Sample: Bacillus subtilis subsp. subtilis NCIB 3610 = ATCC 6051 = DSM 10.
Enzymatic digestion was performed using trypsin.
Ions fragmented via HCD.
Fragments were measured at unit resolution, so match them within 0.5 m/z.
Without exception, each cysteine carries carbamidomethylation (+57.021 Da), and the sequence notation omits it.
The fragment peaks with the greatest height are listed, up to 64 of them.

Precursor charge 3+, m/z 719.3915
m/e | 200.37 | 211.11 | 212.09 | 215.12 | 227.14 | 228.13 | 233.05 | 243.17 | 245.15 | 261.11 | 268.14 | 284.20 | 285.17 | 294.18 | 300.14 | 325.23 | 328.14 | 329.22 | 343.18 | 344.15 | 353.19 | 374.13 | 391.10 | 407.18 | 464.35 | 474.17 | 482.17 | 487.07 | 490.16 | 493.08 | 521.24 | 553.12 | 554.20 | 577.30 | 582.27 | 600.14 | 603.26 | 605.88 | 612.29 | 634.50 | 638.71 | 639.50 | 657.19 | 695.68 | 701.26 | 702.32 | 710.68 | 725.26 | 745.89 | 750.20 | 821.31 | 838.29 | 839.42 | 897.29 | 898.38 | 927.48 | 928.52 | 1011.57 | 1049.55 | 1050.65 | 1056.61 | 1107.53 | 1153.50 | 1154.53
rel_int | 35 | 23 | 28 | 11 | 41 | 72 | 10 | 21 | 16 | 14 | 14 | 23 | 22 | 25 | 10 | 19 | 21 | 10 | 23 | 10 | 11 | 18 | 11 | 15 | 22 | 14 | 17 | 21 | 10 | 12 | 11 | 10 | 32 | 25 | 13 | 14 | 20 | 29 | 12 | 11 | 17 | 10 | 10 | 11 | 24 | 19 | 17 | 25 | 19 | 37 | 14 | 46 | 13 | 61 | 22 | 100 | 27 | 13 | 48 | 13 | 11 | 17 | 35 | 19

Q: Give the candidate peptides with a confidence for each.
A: IPTWNIIPNPLFFEAVER (99%)

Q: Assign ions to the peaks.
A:
| m/z | ion |
|---|---|
| 211.11 | b2 |
| 474.17 | y4 |
| 554.20 | y9^2+ |
| 603.26 | y5 |
| 612.29 | b5 |
| 725.26 | b6 |
| 750.20 | y6 |
| 838.29 | b7 |
| 839.42 | b7 13C |
| 897.29 | y7 |
| 898.38 | y7 13C |
| 927.48 | b16^2+ |
| 1049.55 | b9 |
| 1050.65 | b9 13C |
| 1107.53 | y9 |

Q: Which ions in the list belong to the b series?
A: b2, b5, b6, b7, b9 and b16.

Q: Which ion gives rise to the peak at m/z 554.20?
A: The peak at m/z 554.20 is assigned to y9^2+, which represents the last 9 residues (PLFFEAVER), charge 2+.

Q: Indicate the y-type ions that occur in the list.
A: y4, y5, y6, y7 and y9.